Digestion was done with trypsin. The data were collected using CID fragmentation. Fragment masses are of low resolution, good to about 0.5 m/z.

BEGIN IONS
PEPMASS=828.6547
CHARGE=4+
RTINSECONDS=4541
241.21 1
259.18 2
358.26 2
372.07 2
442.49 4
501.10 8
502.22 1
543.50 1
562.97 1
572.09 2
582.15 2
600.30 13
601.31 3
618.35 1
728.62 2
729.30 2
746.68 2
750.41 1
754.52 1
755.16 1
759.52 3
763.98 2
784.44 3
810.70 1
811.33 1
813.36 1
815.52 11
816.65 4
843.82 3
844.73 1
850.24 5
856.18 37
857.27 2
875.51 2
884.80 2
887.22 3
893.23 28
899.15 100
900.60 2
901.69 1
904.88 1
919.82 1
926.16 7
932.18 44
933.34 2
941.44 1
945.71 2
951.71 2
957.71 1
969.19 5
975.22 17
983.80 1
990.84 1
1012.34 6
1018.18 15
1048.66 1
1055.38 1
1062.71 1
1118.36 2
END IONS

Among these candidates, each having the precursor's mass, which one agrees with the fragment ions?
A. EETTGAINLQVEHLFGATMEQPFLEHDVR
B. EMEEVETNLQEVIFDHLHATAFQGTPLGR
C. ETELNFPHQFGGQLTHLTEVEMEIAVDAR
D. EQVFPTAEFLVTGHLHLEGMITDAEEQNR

Chosen: B (EMEEVETNLQEVIFDHLHATAFQGTPLGR).

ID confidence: very strong
Matched peaks: [(372.07, "b3-H2O"), (442.49, "y4"), (501.10, "b4-H2O"), (502.22, "b4-H2O 13C"), (600.30, "y6"), (601.31, "y6 13C"), (728.62, "y7"), (729.30, "b6-H2O"), (856.18, "y23+++"), (893.23, "y24-H2O+++ or y24-NH3+++"), (899.15, "y24+++"), (932.18, "y25+++ or y17-H2O++"), (975.22, "y26+++"), (1018.18, "y27+++")]